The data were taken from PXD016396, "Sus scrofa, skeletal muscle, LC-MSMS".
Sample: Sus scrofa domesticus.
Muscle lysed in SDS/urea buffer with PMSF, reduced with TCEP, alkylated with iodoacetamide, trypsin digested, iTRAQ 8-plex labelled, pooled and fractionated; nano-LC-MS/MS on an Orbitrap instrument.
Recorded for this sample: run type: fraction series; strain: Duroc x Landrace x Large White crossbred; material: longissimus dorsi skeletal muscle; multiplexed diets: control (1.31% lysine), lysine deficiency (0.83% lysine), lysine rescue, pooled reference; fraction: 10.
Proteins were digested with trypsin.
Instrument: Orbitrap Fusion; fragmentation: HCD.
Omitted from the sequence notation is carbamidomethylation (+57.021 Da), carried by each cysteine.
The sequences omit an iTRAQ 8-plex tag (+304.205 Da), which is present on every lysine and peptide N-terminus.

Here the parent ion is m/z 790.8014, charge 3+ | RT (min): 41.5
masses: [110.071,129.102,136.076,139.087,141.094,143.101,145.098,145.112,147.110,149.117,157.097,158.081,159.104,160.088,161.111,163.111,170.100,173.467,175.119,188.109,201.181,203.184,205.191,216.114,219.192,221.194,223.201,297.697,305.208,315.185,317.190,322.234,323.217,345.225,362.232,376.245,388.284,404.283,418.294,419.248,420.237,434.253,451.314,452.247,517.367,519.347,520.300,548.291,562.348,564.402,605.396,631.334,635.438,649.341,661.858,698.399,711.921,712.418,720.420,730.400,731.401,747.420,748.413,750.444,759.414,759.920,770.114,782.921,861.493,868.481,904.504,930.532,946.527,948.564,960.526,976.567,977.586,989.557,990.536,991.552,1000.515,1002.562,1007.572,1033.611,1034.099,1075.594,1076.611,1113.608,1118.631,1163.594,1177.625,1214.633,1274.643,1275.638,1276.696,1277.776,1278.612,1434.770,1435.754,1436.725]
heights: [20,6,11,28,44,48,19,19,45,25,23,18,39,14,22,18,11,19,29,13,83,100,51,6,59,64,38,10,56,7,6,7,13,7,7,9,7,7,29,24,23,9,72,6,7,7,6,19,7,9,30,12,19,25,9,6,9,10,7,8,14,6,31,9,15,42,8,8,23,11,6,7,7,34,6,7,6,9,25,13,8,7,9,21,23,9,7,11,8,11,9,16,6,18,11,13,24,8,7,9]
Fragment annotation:
451.314 → y1 +K
564.402 → y2 +L
635.438 → y3 +A
948.564 → y6 +PTD
976.567 → y12(2+)
419.248 → b1 +N
548.291 → b2 +E
649.341 → b3 +T
748.413 → b4 +V
861.493 → b5 +I
990.536 → b6 +E
711.921 → b7(2+) +K
868.481 → b10(2+) +PTD
960.526 → b12(2+) +AL
930.532 → y6-H2O
631.334 → b3-H2O
730.400 → b4-H2O
520.300 → a2
305.208 → tag ion
712.418 → b7(2+) 13C
Interpretation: NETVIEKPTDALK [confident, 99%]
Mods: only the fixed ones
Explained intensity: 22%
Observed mass: 2369.382 Da